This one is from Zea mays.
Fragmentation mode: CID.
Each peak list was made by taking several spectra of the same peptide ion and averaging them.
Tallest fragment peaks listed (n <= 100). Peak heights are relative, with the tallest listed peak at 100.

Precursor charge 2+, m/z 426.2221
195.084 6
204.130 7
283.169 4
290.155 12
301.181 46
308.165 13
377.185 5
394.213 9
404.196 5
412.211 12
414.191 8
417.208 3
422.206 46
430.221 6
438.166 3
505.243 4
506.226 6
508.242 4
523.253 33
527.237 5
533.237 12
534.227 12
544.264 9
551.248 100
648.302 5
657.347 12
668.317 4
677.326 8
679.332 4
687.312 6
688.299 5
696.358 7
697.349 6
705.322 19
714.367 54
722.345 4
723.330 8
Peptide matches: {"HGLNEPGK": "99%"}
Calculated monoisotopic mass: 850.4297 Da; Intensity explained: 91%; Bond coverage: 7 of 7
What each peak is:
195.08  b2
204.13  y2
283.17  y3-H2O
290.16  b3-H2O
301.18  y3
308.17  b3
394.21  a4
404.20  b4-H2O
412.21  y4-H2O
414.19  internal GLNE
417.21  prec-H2O(2+)
422.21  b4
430.22  y4
523.25  a5
527.24  y5-NH3
533.24  b5-H2O
534.23  b5-NH3
544.26  y5
551.25  b5
648.30  b6
657.35  y6
677.33  a7
687.31  b7-H2O
688.30  b7-NH3
696.36  y7-H2O
705.32  b7
714.37  y7